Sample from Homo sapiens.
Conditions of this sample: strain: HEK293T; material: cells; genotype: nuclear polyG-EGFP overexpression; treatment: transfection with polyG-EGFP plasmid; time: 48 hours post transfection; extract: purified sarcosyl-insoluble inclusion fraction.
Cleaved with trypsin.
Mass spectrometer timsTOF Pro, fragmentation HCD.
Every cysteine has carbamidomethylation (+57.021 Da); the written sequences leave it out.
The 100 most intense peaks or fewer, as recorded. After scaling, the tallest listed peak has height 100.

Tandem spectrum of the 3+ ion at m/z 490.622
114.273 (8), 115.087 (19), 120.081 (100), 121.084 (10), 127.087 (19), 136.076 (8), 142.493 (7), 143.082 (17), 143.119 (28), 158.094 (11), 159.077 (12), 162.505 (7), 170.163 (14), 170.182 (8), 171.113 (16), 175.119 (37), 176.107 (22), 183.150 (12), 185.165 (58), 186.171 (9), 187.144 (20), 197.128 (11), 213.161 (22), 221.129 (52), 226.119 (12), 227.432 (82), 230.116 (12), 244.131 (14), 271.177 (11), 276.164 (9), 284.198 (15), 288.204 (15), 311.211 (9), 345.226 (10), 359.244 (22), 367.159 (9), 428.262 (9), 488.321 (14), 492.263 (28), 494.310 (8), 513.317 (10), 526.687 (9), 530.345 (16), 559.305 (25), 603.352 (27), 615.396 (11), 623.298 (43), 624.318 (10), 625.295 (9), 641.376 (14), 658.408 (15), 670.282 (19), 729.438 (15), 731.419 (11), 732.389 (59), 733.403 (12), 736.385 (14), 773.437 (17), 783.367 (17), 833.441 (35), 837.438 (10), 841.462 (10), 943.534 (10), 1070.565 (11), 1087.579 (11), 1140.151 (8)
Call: IVAVTGAEAQK[Carbamyl]ALR - 90%
Modifications: carbamylation on K11
Calculated mass: 1468.8362 Da
Share of listed intensity explained: 25%
Cleavages seen: 9 of 13
Source protein: Alanine--tRNA ligase, cytoplasmic (AARS1, P49588)
Protein positions: 752-765
Taxon: Homo sapiens
Measured neutral mass: 1468.844 Da
Fragment ions: 175.119 is y1 | 288.204 is y2 | 359.244 is y3 | 530.345 is y4 | 658.408 is y5 | 729.438 is y6 | 1087.579 is y10 | 213.161 is b2 | 284.198 is b3 | 158.094 is y1-NH3 | 271.177 is y2-NH3 | 513.317 is y4-NH3 | 641.376 is y5-NH3 | 841.462 is y7-NH3 | 1070.565 is y10-NH3 | 185.165 is a2 | 230.116 is internal TGA | 186.171 is a2 isotope